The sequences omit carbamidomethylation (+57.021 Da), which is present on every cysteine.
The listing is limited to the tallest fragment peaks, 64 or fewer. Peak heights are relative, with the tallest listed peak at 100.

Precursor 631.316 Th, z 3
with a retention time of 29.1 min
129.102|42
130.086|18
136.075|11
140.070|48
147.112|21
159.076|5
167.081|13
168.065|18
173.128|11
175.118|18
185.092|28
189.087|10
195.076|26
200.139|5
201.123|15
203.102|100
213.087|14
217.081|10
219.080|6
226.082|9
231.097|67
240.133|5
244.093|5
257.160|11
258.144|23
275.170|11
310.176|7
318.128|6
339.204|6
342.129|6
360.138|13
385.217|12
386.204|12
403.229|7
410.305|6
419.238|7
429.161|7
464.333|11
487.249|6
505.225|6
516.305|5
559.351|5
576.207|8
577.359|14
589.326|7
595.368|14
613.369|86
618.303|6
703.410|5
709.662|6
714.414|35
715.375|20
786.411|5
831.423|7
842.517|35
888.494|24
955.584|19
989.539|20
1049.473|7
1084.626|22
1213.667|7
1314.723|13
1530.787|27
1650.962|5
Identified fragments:
y1-H2O: 129.102
y1-NH3: 130.086
y1: 147.112
internal SE-CO: 189.087
a2: 203.102
b2-H2O: 213.087
internal SE: 217.081
internal MS: 219.080
b2: 231.097
y2-H2O: 257.160
y2-NH3: 258.144
y2: 275.170
internal SET: 318.128
internal PLQ: 339.204
internal ETE-H2O: 342.129
internal ETE: 360.138
y3-H2O: 385.217
y3-NH3: 386.204
y3: 403.229
y4: 516.305
y5: 613.369
y6: 714.414
y14^2: 831.423
y7: 842.517
y8: 955.584
y9: 1084.626
y10: 1213.667
y11: 1314.723
y13: 1530.787
Peptide call: TEMSETEEIKTPLQQK (confidence 0.99)
Elemental formula: C79H134N20O31S; Matched intensity: 61%; Cleavages seen: 13 of 15; Species: Apis mellifera; Measured neutral mass: 1890.926 Da; Order taken from the database: T1-E2, S4-E5

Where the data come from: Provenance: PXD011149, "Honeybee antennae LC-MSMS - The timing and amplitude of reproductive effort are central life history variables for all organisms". organism=Apis mellifera. Nurse bee antennae homogenized in liquid nitrogen, urea/thiourea/CHAPS lysis, trypsin digestion, high pH reversed-phase fractionation into 7 fractions; nano-LC-MS/MS on Q Exactive HF with EASY-nLC 1200; label-free quantification in PEAKS. Enzyme used for proteolysis: trypsin.